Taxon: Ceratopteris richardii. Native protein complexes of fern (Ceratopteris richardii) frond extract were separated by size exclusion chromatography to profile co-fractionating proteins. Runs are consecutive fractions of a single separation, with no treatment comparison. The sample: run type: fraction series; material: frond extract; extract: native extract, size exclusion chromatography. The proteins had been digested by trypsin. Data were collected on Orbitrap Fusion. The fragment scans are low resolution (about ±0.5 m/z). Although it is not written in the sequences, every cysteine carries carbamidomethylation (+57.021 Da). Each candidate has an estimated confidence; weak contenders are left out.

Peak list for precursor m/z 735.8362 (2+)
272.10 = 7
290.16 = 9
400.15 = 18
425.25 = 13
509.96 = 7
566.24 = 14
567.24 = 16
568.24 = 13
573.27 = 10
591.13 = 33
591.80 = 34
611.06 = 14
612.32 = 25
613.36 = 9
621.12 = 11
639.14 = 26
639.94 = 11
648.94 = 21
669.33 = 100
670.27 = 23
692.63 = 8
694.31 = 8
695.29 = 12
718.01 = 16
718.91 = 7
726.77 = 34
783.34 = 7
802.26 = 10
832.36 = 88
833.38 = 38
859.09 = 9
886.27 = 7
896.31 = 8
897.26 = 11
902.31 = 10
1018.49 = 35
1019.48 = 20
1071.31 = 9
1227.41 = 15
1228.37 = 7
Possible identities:
* SSDYWYGPDRPK (very strong, 99%)
Elemental formula: C67H91N17O21
Theoretical neutral mass: 1469.6575 Da
Error: +0.2 ppm
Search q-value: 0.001
Protein: Chlorophyll a-b binding protein, chloroplastic (KP509_12G001900, A0A8T2TKL3)
Protein positions: 36-47
Taxon: Ceratopteris richardii
Measured neutral mass: 1469.658 Da
Peptide ends: one end was not made by the enzyme
Peak labels:
- y6, 669.33
- y7, 832.36
- y7+i, 833.38
- y8, 1018.49
- p-H2O²⁺, 726.77
- y9²⁺, 591.13
- b5, 639.14
- y5, 612.32
- y6+i, 670.27
- y10²⁺, 648.94
- y8+i, 1019.48
- y3, 400.15
- b10, 1227.41
- b5+i, 639.94
- b5-H2O, 621.12
- b6, 802.26
- y5+i, 613.36
- b3, 290.16
- b9, 1071.31
- y11²⁺, 692.63
- y8²⁺, 509.96
- b10+i, 1228.37
- b3-H2O, 272.10